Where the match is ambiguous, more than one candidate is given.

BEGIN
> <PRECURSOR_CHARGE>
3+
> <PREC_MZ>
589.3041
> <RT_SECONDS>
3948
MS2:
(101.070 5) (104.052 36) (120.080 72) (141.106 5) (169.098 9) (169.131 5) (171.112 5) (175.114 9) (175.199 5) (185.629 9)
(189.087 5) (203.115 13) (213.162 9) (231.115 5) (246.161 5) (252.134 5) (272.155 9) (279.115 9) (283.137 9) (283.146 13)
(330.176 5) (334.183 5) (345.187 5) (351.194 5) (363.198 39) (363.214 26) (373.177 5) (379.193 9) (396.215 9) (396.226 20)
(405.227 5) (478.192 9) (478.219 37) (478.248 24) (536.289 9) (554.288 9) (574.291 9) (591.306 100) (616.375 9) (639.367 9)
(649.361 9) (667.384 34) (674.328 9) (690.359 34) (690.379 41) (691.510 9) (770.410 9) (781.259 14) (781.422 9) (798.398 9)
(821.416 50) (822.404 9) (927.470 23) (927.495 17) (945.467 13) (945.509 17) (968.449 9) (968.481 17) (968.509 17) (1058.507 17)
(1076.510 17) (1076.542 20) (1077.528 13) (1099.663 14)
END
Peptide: LGTPGQLMFMVLDTSR 99%
Mass error: +0.1 ppm
Share of listed intensity explained: 70%
Measured neutral mass: 1764.890 Da
Order not shown by the fragments: L1-G2, P4-Q6, T14-S15
Annotated peaks:
- y1 +R, 175.114
- y3 +TS, 363.198
- y4 +D, 478.219
- y5 +L, 591.306
- y6 +V, 690.379
- y7 +M, 821.416
- y8 +F, 968.481
- b2 +LG, 171.112
- b3 +T, 272.155
- b6 +PGQ, 554.288
- b7 +L, 667.384
- b8 +M, 798.398
- b9 +F, 945.467
- b10 +M, 1076.542
- y3-H2O, 345.187
- y5-NH3, 574.291
- y12-H2O 2+, 690.359
- b4-H2O, 351.194
- b6-H2O, 536.289
- b7-H2O, 649.361
- b8-NH3, 781.422
- b9-H2O, 927.470
- b10-H2O, 1058.507
- a8, 770.410
- internal TS, 189.087
- internal VL, 213.162
- internal MV, 231.115
- internal MF, 279.115
- internal PGQ, 283.137
- internal PGQL, 396.226
- internal PGQLMF, 674.328
- Imm-Q, 101.070
- Imm-M, 104.052
- Imm-F, 120.080
- b10 13C, 1077.528

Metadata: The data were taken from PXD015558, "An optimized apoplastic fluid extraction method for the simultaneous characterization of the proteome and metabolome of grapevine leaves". Material from Vitis vinifera was analysed. The study optimises a vacuum-infiltration-centrifugation method to extract apoplastic fluid from grapevine leaves for simultaneous proteome and metabolome profiling. Two cultivars, Trincadeira and Regent, were sampled from clonal plants. Proteins were fractionated by 1D gel and digested in-gel. Recorded for this sample: material: leaf apoplastic fluid; extract: apoplastic proteins, methanol/ammonium acetate precipitated, in-gel trypsin digest. Protease used: trypsin. Source instrument: TripleTOF 6600.